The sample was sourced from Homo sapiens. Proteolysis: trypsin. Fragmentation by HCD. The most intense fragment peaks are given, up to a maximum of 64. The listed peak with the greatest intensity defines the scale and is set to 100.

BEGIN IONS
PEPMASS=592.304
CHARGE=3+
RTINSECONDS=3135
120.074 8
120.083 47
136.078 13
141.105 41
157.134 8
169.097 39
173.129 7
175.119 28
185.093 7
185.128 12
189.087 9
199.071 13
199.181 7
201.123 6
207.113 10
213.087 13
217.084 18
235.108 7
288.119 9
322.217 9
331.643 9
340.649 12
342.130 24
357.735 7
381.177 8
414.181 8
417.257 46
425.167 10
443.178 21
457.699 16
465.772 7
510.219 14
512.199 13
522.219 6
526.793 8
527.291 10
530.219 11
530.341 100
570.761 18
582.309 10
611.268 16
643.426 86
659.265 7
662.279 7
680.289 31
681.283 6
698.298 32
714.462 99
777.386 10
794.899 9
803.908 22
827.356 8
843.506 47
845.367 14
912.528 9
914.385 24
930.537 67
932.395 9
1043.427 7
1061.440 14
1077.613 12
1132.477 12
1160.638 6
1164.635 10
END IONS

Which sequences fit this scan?
PAPDETSFSEALLK(gg)R - firm, 99%

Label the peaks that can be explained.
imm(F) 120.083, a(2) 141.105, internal AL-CO 157.134, b(2) 169.097, y(1) 175.119, internal PD-CO 185.093, internal AL 185.128, internal TS 189.087, internal SE-H2O 199.071, internal SF-CO 207.113, internal PD 213.087, internal SE 217.084, internal SF 235.108, internal SEA 288.119, y(4)^2 322.217, internal PDE 342.130, y(5)^2 357.735, b(4) 381.177, y(2) 417.257, internal PDET 443.178, y(7)^2 465.772, b(5) 510.219, y(3) 530.341, b(6) 611.268, y(4) 643.426, b(7)-H2O 680.289, b(7)-H2O iso1 681.283, b(7) 698.298, y(5) 714.462, y(13)-H2O^2 794.899, y(13)^2 803.908, b(8)-H2O 827.356, y(6) 843.506, b(8) 845.367, y(7)-H2O 912.528, b(9)-H2O 914.385, y(7) 930.537, b(9) 932.395, b(10)-H2O 1043.427, b(10) 1061.440, y(8) 1077.613, b(11) 1132.477, y(9) 1164.635